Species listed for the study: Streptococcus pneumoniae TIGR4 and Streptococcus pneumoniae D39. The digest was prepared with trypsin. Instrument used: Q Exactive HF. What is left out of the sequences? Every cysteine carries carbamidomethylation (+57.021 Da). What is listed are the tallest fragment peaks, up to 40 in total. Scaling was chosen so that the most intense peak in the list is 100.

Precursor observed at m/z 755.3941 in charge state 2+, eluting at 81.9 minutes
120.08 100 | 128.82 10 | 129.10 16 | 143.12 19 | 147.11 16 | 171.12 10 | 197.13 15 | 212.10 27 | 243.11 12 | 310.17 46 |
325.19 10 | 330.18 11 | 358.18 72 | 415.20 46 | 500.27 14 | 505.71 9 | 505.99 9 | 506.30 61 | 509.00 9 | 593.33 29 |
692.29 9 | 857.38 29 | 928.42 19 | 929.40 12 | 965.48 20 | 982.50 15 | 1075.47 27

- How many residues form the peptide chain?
  13 residues long.

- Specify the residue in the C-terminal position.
  Lysine, symbol K.

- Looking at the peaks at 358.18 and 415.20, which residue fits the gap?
  A residue mass of 57.02, that of glycine (G), matches the observed gap of 57.02.

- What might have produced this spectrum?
  1. [Gln->pyro-Glu]-QVFGIQNFSPVYK - firm

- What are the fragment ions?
  120.08 immonium F; 129.10 y1-H2O; 147.11 y1; 197.13 PV internal; 310.17 y2; 330.18 a3; 358.18 b3; 415.20 b4; 506.30 y4; 593.33 y5; 965.48 y8-NH3; 982.50 y8

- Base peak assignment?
  That peak, m/z 120.08, is immonium F: the immonium ion of phenylalanine.